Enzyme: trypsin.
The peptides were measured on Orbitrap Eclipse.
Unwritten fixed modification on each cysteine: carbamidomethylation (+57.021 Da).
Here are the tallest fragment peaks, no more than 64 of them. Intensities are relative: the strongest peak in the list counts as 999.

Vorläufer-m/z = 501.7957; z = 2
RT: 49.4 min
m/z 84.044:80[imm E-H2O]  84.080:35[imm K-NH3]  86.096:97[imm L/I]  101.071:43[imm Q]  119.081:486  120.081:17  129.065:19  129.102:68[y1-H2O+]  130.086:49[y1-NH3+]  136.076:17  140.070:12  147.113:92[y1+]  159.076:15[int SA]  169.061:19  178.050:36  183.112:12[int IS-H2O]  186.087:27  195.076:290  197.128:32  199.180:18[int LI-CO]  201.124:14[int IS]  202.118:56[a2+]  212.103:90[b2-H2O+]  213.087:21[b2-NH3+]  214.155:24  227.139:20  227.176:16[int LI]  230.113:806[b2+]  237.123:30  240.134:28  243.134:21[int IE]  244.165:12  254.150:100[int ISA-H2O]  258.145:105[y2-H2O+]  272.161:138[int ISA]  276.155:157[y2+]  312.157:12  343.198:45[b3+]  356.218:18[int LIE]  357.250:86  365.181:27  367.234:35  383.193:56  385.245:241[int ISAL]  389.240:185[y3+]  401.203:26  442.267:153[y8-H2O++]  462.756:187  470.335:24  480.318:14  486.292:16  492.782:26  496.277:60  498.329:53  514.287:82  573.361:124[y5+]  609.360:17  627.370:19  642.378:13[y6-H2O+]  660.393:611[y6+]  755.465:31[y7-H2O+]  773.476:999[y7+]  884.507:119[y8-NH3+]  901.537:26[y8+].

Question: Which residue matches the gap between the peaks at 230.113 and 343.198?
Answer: Peak-to-peak difference 113.085; matches leucine or isoleucine (L/I), residue mass 113.084.

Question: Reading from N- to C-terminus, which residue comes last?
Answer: Lysine (K).

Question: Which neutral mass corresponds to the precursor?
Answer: Applying (m/z − 1.00728) × 2 yields 1001.577 Da.

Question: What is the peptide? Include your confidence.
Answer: TQISALIEK
Conf.: very strong, 99%

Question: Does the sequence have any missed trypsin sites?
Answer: Missed cleavages: none.